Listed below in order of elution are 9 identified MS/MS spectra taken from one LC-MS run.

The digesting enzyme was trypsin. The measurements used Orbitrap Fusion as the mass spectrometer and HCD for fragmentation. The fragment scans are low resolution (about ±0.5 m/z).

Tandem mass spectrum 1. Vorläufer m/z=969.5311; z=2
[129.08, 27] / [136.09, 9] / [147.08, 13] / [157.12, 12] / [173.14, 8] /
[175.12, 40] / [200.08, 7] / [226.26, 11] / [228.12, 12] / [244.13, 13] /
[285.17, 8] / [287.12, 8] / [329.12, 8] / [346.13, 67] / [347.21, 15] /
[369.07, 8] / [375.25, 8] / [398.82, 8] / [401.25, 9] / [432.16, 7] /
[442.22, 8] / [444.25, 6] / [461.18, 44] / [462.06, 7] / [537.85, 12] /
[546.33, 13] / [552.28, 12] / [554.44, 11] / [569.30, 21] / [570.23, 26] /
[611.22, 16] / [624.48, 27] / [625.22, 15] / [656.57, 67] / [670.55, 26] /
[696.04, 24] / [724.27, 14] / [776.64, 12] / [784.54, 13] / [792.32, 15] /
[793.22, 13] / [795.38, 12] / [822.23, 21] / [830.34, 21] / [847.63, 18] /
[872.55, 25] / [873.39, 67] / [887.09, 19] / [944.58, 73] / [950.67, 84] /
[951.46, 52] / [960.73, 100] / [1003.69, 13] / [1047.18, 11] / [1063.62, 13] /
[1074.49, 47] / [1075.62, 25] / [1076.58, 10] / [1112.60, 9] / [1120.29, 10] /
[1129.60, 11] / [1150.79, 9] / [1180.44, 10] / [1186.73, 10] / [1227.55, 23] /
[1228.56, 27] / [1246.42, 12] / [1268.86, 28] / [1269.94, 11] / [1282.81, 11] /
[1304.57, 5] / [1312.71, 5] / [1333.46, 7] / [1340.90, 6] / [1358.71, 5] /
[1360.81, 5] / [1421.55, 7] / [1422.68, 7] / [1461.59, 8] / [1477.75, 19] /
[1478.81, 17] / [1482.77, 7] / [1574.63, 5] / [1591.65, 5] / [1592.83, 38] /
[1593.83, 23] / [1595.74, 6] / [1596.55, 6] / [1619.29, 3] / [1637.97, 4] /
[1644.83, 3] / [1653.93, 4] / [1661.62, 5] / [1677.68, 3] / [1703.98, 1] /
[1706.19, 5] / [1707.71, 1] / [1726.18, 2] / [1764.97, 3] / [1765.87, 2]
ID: RQPAVAESVVAQIKDGNR (85%)
Peak identities: a1 at 129.08 | y1-H2O at 157.12 | y1 at 175.12 | b2 at 285.17 | y3-NH3 at 329.12 | y3 at 346.13 | y4-NH3 at 444.25 | y4 at 461.18 | y4 iso1 at 462.06 | b5 at 552.28 | b8-NH3 at 822.23 | y7 at 830.34 | p-H2O 2+ at 960.73 | y11 at 1186.73 | b14 at 1477.75 | b14 iso1 at 1478.81 | b15 at 1592.83 | b15 iso1 at 1593.83 | y16 at 1653.93 | y17-NH3 at 1764.97 | y17-NH3 iso1 at 1765.87

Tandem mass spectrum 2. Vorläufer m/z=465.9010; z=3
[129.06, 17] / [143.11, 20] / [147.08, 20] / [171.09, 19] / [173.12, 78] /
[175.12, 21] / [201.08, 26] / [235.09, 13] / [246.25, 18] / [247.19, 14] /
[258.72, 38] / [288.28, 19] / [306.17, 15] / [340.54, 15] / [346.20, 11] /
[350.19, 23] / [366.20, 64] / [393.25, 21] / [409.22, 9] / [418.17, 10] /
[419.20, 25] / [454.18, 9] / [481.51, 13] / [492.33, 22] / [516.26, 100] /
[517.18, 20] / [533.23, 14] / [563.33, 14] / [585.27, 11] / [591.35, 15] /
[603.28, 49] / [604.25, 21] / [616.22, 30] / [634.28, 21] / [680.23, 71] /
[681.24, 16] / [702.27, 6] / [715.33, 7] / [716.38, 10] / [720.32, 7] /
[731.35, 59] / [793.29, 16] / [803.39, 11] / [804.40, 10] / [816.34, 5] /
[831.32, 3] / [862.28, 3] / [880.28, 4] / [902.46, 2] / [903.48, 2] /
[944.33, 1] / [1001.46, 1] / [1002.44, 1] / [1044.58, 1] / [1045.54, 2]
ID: M[+15.9949]RNFDLSPLMR (99%)
Peak identities: y1 at 175.12 | y4 2+ at 258.72 | y2 at 306.17 | b5 2+ at 340.54 | b3 at 418.17 | y3 at 419.20 | y4 at 516.26 | y4 iso1 at 517.18 | y5-H2O at 585.27 | y5 at 603.28 | y5 iso1 at 604.25 | b5 at 680.23 | b5 iso1 at 681.24 | y6 at 716.38 | b6 at 793.29 | y7 at 831.32 | b7-H2O at 862.28 | b7 at 880.28

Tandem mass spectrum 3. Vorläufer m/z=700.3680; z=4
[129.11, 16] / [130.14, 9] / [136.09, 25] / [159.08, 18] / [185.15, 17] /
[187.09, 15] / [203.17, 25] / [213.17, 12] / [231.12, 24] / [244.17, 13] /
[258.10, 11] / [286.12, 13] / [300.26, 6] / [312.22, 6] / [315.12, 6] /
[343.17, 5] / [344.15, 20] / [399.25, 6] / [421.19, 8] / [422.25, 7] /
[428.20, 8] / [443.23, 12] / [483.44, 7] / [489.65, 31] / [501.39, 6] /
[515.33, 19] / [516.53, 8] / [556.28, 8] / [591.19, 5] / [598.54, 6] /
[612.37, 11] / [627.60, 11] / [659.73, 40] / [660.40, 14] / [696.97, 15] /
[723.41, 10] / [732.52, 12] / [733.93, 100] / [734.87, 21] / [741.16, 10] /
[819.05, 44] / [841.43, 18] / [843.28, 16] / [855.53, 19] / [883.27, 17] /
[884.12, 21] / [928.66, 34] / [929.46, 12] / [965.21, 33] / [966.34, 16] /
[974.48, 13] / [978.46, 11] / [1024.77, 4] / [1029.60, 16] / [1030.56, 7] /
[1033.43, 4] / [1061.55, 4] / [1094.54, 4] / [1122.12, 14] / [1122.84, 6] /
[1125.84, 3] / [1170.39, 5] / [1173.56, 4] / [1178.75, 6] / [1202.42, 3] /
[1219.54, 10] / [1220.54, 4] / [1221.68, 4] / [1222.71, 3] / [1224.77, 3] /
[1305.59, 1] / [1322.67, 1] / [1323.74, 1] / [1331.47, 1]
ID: MVLVLGQEYEGLPDAARDPNDLRVK (99%)
Peak identities: y1-H2O at 129.11 | imm Y at 136.09 | a2 at 203.17 | b2-H2O at 213.17 | b2 at 231.12 | y4 2+ at 258.10 | b3 at 344.15 | y7 2+ at 421.19 | b4 at 443.23 | y13 3+ at 489.65 | y4 at 515.33 | y4 iso1 at 516.53 | b5 at 556.28 | y5-H2O at 612.37 | b7-H2O at 723.41 | y13 2+ at 733.93 | b7 at 741.16 | y15 2+ at 819.05 | y7 at 841.43 | y16 2+ at 883.27 | y17 2+ at 965.21 | y18 2+ at 1029.60 | b9 at 1033.43 | y9-H2O at 1094.54 | y20 2+ at 1122.12 | y21 2+ at 1178.75 | b11 at 1219.54 | b11 iso1 at 1220.54

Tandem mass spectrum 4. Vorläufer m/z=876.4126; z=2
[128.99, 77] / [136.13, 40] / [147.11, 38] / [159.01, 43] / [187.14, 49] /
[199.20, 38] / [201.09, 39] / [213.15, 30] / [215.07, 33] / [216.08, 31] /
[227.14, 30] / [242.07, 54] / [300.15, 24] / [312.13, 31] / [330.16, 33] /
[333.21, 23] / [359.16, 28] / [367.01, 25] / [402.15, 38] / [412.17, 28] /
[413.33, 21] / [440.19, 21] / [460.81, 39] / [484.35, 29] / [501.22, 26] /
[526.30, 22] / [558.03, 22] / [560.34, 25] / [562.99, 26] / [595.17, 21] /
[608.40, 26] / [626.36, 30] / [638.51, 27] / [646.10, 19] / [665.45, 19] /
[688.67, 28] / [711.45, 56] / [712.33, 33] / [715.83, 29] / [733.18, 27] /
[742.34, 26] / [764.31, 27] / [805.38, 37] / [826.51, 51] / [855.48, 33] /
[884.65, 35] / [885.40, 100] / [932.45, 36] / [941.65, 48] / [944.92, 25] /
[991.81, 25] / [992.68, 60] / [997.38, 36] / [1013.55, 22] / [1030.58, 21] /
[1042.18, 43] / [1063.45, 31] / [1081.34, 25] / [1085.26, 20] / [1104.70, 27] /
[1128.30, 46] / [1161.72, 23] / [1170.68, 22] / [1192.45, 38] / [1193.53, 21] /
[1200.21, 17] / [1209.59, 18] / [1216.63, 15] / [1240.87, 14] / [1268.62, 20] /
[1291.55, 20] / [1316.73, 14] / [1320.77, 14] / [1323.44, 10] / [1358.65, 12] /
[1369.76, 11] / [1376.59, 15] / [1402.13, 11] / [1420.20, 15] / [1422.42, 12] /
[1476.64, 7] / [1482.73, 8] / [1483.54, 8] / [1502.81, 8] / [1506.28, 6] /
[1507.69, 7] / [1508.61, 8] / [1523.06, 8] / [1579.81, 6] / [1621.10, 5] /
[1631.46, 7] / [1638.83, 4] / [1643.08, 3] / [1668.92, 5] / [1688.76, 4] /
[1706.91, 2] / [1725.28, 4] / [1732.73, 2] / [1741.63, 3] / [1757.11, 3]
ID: LSEMVEEELEQM[+15.9949]IR (90%)
Peak identities: b2 at 201.09 | b3-H2O at 312.13 | b3 at 330.16 | b5 at 560.34 | y4 at 562.99 | y6 at 805.38 | y8 at 1063.45 | y9 at 1192.45 | y9 iso1 at 1193.53 | y10 at 1291.55 | y11 at 1422.42 | y13 at 1638.83

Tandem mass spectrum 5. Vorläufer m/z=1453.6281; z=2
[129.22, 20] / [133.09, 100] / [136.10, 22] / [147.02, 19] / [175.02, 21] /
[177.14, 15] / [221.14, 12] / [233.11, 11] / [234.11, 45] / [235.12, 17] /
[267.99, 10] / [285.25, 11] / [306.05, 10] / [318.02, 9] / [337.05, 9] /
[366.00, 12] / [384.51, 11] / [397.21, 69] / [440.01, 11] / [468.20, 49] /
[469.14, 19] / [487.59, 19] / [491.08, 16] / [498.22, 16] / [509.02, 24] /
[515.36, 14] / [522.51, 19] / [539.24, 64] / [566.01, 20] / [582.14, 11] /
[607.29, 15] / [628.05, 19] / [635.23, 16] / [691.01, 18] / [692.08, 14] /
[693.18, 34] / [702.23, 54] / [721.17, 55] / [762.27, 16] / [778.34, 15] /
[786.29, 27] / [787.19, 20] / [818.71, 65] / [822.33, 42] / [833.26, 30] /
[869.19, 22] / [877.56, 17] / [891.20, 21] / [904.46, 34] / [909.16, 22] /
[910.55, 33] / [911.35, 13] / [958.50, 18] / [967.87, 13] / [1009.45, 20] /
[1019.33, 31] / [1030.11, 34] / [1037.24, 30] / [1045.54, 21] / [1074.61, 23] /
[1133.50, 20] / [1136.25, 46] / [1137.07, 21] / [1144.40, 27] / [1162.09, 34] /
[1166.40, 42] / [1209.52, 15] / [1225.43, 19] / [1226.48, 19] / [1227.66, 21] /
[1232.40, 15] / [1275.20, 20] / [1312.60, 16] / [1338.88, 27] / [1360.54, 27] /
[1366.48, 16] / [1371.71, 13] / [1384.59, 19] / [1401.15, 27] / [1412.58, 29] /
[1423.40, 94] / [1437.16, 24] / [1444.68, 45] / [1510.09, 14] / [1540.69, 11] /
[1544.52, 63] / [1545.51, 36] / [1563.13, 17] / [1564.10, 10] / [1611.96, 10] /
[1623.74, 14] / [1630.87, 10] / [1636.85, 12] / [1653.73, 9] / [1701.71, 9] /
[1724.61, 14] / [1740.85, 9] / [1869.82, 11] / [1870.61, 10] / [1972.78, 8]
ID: DAYSFHTSQESLQETYDAMYAAYSK (99%)
Peak identities: imm Y at 136.10 | y1 at 147.02 | y2 at 234.11 | y3 at 397.21 | y4 at 468.20 | y4 iso1 at 469.14 | y5 at 539.24 | y6 at 702.23 | b6 at 721.17 | b7 at 822.33 | y7 at 833.26 | y8 at 904.46 | a9 at 1009.45 | y9 or b9-H2O at 1019.33 | b9 or b18 2+ at 1037.24 | y20 2+ at 1162.09 | b10 at 1166.40 | a11 at 1225.43 | y23 2+ at 1360.54 | b12 at 1366.48 | y12 at 1412.58 | p-H2O 2+ at 1444.68 | y13 at 1540.69 | b14 at 1623.74 | y14 at 1653.73 | b15 at 1724.61 | y15 at 1740.85 | y16 at 1869.82

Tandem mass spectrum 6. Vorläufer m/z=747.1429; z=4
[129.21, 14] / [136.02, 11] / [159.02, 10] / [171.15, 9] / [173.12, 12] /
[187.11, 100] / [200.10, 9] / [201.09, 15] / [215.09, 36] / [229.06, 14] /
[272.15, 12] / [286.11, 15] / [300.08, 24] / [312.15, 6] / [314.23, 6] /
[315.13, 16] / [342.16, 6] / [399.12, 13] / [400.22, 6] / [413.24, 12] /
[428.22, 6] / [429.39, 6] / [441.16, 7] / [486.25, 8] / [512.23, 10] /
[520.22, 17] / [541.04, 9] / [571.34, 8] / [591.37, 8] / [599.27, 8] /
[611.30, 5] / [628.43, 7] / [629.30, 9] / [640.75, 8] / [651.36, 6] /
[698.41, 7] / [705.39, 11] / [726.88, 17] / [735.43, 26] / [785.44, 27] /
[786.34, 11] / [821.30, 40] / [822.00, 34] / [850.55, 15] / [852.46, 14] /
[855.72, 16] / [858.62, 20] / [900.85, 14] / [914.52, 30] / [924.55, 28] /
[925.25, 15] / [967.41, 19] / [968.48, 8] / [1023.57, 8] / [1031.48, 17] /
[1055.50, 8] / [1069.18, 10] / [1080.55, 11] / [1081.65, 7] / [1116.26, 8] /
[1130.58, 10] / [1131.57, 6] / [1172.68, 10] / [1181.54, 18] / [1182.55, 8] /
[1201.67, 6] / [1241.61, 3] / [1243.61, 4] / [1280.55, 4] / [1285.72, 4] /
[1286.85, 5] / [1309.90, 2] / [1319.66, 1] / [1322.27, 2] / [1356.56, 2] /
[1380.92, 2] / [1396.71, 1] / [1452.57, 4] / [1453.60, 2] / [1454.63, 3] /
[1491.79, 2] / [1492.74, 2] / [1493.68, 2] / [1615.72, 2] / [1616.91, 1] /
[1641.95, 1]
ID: TLAQDILGKTEVTYGDVTLDFGKPFEK (99%)
Peak identities: imm Y at 136.02 | a2 at 187.11 | b2 at 215.09 | b3 at 286.11 | b5-NH3 or b10-H2O 2+ at 512.23 | y4 at 520.22 | y10 2+ at 591.37 | y11 2+ at 640.75 | y12 2+ at 698.41 | y6 at 705.39 | y13 2+ at 726.88 | y7 at 852.46 | y24 3+ at 900.85 | y25 3+ at 924.55 | y8 at 967.41 | y8 iso1 at 968.48 | y9 at 1080.55 | y9 iso1 at 1081.65 | y20 2+ at 1116.26 | y21 2+ at 1172.68 | y10 at 1181.54 | y10 iso1 at 1182.55 | a12 at 1241.61 | y11 at 1280.55 | y23 2+ at 1286.85 | y13 at 1452.57 | y13 iso1 at 1453.60 | y14 at 1615.72 | y14 iso1 at 1616.91

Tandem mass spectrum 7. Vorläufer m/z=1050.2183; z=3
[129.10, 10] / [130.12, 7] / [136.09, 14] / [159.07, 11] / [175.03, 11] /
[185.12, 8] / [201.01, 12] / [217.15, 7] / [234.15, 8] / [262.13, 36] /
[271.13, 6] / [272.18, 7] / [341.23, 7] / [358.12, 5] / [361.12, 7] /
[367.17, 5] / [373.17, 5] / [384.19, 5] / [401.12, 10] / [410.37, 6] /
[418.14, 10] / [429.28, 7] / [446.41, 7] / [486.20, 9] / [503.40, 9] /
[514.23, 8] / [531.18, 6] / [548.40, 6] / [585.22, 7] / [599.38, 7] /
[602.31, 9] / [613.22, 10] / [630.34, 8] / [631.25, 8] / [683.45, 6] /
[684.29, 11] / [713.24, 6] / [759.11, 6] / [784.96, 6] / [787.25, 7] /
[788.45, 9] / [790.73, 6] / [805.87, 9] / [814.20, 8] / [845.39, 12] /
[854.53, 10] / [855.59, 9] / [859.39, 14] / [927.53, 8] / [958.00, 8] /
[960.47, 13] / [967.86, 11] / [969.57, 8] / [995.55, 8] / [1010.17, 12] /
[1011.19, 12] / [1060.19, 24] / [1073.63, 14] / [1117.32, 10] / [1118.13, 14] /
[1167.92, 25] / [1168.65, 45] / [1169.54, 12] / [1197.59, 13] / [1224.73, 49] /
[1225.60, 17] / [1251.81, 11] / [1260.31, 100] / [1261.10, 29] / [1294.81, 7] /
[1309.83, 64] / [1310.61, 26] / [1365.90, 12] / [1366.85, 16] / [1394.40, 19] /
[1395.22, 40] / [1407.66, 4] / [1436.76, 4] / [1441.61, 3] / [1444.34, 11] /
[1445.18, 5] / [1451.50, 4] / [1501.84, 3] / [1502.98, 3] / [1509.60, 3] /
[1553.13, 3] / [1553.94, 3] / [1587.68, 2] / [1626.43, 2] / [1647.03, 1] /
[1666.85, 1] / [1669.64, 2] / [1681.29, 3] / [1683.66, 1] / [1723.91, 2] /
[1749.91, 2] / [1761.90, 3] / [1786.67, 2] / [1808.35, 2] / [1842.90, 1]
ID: FNVGLVAITDVQNARAQYDTVLANEVTAR (98%)
Peak identities: imm Y at 136.09 | y1 at 175.03 | a2 at 234.15 | b2 at 262.13 | b3 at 361.12 | b4-NH3 at 401.12 | b4 at 418.14 | y4-NH3 at 429.28 | y4 at 446.41 | a5 at 503.40 | b5-NH3 at 514.23 | b5 at 531.18 | a6 at 602.31 | b6-NH3 at 613.22 | b6 at 630.34 | b7-H2O at 683.45 | b7-NH3 at 684.29 | y15-NH3 2+ or y15-H2O 2+ at 845.39 | y19 2+ at 1060.19 | y10 at 1073.63 | y20 2+ at 1117.32 | y21 2+ at 1167.92 | y22 2+ at 1224.73 | y23 2+ at 1260.31 | y24 2+ at 1309.83 | y26 2+ at 1395.22 | y27 2+ at 1444.34

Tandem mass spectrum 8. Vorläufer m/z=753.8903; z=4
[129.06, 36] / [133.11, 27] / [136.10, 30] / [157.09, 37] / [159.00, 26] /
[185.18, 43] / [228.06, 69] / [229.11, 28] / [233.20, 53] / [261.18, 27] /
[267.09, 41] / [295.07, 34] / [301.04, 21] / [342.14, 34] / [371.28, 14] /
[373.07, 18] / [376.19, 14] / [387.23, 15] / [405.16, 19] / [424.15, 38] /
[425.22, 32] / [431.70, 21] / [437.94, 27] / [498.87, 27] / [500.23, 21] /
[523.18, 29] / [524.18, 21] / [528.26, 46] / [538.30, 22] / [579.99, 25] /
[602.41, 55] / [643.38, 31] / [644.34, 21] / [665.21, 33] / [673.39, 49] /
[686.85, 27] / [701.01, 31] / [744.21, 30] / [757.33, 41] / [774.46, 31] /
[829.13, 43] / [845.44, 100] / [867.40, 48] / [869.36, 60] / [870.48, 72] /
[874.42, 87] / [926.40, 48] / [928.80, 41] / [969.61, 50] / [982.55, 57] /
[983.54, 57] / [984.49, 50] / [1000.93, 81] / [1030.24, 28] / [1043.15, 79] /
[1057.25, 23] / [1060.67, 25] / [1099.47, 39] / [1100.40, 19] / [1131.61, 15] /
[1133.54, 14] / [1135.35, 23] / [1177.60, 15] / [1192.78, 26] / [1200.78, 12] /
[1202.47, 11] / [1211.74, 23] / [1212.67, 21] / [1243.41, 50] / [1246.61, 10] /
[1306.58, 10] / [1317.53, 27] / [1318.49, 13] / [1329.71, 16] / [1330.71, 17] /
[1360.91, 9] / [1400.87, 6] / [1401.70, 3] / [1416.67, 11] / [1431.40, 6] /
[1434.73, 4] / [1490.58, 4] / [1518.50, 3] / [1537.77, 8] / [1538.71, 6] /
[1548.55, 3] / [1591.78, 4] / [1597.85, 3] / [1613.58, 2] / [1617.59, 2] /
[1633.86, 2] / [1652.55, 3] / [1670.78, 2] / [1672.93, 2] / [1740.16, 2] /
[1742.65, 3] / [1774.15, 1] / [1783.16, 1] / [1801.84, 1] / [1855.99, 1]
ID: VQNWTDALFSLTVHAPVHPFTAGQFTK (99%)
Peak identities: y1-H2O at 129.06 | imm W at 159.00 | b2 at 228.06 | b3 at 342.14 | y9 2+ at 498.87 | a4 at 500.23 | y4 at 523.18 | b4 at 528.26 | b9 2+ at 538.30 | y16 3+ or y5 at 579.99 | b18 3+ at 673.39 | y13 2+ at 701.01 | b6 at 744.21 | y21 3+ at 757.33 | y23 3+ at 829.13 | y16 2+ at 869.36 | y17 2+ at 926.40 | y18 2+ at 969.61 | y19 2+ at 1043.15 | y20 2+ at 1099.47 | y10 at 1133.54 | y21 2+ at 1135.35 | y22 2+ at 1192.78 | y23 2+ at 1243.41 | y12 at 1329.71 | y12 iso1 at 1330.71 | y13 at 1400.87 | y13 iso1 at 1401.70 | y14 at 1537.77 | y14 iso1 at 1538.71

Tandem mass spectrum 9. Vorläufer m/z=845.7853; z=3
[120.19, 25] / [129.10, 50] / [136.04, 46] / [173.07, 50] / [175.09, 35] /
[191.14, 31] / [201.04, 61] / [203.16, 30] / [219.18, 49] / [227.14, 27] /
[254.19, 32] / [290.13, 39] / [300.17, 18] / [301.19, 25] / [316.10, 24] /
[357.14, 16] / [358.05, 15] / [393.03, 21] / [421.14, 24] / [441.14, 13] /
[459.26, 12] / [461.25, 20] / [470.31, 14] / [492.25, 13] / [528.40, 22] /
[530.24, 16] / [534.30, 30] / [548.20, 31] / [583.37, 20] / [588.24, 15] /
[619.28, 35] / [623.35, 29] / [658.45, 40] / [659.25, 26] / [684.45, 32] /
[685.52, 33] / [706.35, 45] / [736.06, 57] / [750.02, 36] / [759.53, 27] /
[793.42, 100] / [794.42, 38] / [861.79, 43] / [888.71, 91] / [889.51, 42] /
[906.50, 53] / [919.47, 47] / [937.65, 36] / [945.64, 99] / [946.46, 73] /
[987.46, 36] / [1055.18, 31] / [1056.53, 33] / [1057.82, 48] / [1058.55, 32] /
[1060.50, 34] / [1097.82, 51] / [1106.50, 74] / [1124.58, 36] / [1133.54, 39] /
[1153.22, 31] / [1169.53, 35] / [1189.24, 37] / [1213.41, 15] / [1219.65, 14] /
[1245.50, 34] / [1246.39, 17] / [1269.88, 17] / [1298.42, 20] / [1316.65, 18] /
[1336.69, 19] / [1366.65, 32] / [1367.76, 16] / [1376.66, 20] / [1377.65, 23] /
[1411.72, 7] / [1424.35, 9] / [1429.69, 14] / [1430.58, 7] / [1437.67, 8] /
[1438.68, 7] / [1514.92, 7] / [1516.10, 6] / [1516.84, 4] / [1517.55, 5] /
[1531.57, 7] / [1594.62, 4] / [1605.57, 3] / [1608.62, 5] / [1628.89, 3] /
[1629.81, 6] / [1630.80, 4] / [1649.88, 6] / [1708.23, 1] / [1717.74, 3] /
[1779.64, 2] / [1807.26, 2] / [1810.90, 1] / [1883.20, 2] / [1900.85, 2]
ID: AEGYALAGRLDQAISLLSSASSQVK (99%)
Peak identities: y1-H2O at 129.10 | imm Y at 136.04 | a2 at 173.07 | b2 at 201.04 | y3-NH3 at 357.14 | b4 at 421.14 | y4 at 461.25 | b5 at 492.25 | y5-H2O at 530.24 | y5 at 548.20 | b6-NH3 at 588.24 | y6 at 619.28 | b12 2+ at 623.35 | y7 at 706.35 | b15-H2O 2+ at 750.02 | y8 at 793.42 | y8 iso1 at 794.42 | y9 at 906.50 | y21 2+ at 1058.55 | y11 at 1106.50 | y12 at 1219.65 | b12 at 1245.50 | b12 iso1 at 1246.39 | b13 at 1316.65 | b14-H2O at 1411.72 | b14 at 1429.69 | b14 iso1 at 1430.58 | b15 at 1516.84 | y16-H2O at 1628.89 | b16 at 1629.81 | b16 iso1 at 1630.80